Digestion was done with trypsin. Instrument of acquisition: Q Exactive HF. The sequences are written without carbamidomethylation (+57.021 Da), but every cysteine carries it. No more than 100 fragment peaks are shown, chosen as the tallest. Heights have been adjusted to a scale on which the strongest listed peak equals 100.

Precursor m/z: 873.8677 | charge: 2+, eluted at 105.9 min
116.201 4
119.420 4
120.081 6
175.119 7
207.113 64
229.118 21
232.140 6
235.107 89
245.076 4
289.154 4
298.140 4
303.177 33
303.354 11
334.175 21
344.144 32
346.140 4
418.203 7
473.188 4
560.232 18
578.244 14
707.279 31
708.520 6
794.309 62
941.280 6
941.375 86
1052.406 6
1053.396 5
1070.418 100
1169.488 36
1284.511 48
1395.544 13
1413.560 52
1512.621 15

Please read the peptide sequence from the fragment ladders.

Precursor at m/z 873.8677 and 2+, hence neutral mass 1745.721 Da.

The y ladder begins at 19.018 (water plus a proton) and is read from the C-terminus:
y1 175.119: +156.101 = R
y2 232.140: +57.021 = G
y3 303.177: +71.037 = A
y4 418.203: +115.026 = D
y6 707.279: +289.076 = a gap (could be C(+57.02) + E, in either order)
y7 794.309: +87.030 = S
y8 941.375: +147.066 = F
y9 1070.418: +129.043 = E
y10 1169.488: +99.070 = V
y11 1284.511: +115.023 = D
y12 1413.560: +129.049 = E
y13 1512.621: +99.061 = V
MH+ - last y ion: 234.11 = a gap (could be A + Y, or F + S, or H + P, in either order)

We read the b series from the N-terminus, starting from a proton (1.007):
b2 235.107: +234.100 = a gap (could be A + Y, or F + S, or H + P, in either order)
b3 334.175: +99.068 = V
b5 578.244: +244.069 = a gap (could be D + E, or M(+15.99) + P, in either order)

So far the sequence reads [234.100]VEDVEFS[289.076]DAGR, with masses in place of the unread parts.

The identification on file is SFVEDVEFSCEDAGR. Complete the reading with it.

- SF: calculated 234.100, observed 234.100
- C[+57.0215]E: calculated 289.073, observed 289.076
Its calculated mass is 1745.720 Da, and the precursor gives 1745.721.

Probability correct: 99%
Fragment ions: 175.119 y1, 232.140 y2, 303.177 y3, 418.203 y4, 707.279 y6, 794.309 y7, 941.375 y8, 1070.418 y9, 1169.488 y10, 1284.511 y11, 1413.560 y12, 1512.621 y13, 235.107 b2, 334.175 b3, 578.244 b5, 1052.406 y9-H2O, 1053.396 y9-NH3, 1395.544 y12-H2O, 560.232 b5-H2O, 207.113 a2, 229.118 int. VE, 245.076 int. ED, 344.144 int. VED, 473.188 int. EDVE, 120.081 imm. F